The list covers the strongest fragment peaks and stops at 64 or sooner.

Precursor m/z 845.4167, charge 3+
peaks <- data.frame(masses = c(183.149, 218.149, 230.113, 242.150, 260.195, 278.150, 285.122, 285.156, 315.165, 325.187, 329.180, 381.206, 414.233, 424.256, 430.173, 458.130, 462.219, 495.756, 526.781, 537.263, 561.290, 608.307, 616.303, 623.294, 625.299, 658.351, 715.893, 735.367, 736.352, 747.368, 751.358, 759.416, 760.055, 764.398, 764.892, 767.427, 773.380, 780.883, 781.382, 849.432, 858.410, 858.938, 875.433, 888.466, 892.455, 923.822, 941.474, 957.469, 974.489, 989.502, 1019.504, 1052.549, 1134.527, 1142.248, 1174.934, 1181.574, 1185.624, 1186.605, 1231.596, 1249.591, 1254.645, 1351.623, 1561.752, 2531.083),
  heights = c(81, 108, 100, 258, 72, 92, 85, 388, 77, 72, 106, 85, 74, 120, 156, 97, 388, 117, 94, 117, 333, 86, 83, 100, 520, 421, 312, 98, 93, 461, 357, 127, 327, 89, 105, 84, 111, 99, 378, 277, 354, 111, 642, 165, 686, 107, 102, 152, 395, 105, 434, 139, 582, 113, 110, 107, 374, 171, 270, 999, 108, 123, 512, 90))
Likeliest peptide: (carb)-LQLDLHEPPVSQC(cam)VQWVDEAK
Certainty: near certain
Chemical formula: C111H172N30O36S
Monoisotopic mass: 2533.2271 Da
Precursor error: +0.5 ppm
Intensity explained: 40%
Backbone bonds with an ion: 11 of 20
Protein: Lysine-specific demethylase 9 (RSBN1, Q5VWQ0)
Protein positions: 634-654
Order not fixed by the main ion series: L1-Q2, L3-E7, P9-V10, S11-Q12, D18-E19, A20-K21
Explained peaks: 218.149: y2, 285.156: b2, 315.165: int VSQ, 329.180: y3-H2O, 462.219: y4, 561.290: y5, 623.294: y10-NH3++, 747.368: y6, 773.380: y13++, 780.883: b13++, 858.410: y7-NH3, 875.433: y7, 892.455: b7, 957.469: y8-NH3, 974.489: y8, 989.502: b8, 1134.527: y9, 1185.624: b10, 1254.645: b11-H2O

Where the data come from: Organism(s): Homo sapiens. Sample details: strain: U2OS; treatment: hydroxyurea; time: 2 h; extract: His10-SUMO-2 conjugate purification (denaturing). Protease: trypsin. Fragmentation = HCD.